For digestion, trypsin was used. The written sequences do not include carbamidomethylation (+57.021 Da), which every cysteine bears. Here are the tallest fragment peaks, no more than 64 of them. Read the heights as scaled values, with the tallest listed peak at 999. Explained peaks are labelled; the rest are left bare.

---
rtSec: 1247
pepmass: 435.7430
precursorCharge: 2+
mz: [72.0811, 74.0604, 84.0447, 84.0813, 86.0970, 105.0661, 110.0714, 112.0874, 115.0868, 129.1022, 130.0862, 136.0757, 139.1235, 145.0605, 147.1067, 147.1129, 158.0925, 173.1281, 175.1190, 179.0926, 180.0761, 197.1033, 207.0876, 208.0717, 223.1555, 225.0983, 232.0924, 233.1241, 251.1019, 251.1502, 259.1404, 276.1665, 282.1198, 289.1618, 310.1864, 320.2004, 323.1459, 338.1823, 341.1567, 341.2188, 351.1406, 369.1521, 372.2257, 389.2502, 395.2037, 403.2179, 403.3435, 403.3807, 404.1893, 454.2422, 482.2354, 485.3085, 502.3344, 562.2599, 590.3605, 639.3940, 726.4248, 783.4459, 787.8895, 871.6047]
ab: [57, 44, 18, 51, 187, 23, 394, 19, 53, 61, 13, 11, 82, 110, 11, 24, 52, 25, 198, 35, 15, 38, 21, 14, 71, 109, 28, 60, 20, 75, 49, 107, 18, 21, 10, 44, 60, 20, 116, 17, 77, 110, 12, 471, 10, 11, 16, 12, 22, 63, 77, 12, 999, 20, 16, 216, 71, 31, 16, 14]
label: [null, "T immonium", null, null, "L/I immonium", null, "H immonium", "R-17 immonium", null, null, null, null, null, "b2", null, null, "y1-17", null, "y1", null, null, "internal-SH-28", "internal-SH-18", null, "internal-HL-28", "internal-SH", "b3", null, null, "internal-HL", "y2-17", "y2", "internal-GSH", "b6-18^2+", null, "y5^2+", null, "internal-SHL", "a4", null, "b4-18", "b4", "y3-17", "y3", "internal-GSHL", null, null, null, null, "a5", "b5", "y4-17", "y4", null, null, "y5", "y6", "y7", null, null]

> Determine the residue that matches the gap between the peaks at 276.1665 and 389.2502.
The spacing comes out at 113.0837. That corresponds to leucine or isoleucine (L/I), residue mass 113.0841.

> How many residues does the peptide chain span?
Its length is 8 residues.

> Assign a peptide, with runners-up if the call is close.
SGSHLLTR [99%]

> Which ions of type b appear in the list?
b2, b3, b4 and b5.

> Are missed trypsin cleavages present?
None present.

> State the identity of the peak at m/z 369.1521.
m/z 369.1521: b4, the first 4 residues (SGSH), charge 1+.